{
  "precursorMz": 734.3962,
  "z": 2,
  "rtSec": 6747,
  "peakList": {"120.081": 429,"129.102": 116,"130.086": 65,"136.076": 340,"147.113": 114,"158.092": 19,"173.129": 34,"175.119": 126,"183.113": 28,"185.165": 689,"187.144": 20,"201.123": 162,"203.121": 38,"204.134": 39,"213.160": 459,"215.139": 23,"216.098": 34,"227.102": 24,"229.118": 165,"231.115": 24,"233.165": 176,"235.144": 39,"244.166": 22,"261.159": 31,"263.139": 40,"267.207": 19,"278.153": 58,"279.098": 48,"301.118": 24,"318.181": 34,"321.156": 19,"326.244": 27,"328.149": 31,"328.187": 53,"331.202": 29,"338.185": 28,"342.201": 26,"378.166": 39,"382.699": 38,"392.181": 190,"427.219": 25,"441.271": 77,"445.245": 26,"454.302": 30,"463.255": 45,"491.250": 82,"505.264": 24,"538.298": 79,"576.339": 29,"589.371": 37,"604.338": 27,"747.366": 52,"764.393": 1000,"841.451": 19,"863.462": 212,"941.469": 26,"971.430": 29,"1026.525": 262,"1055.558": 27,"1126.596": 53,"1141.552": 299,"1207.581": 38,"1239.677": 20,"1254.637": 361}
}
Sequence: DILADVN(deam)HPFVVK
Match confidence: 45%
Precursor neutral mass: 1466.778 Da
Identified fragments: 147.113 y1, 589.371 y5, 841.451 y7, 1055.558 y9, 1126.596 y10, 1239.677 y11, 229.118 b2, 342.201 b3, 129.102 y1-H2O, 130.086 y1-NH3, 201.123 a2, 120.081 imm(F)

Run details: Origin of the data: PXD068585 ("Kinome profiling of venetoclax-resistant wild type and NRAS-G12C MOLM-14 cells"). Taxon: Homo sapiens. The study asks how acute myeloid leukemia cells become resistant to venetoclax and gilteritinib, with RAS pathway stimulation as the suspected cause. Kinome profiling by multiplexed kinase inhibitor bead enrichment compared MOLM-14 cells with wild type or G12C-mutant NRAS, either treatment-naive or venetoclax resistant. Protease: trypsin. Setup: Q Exactive HF, HCD.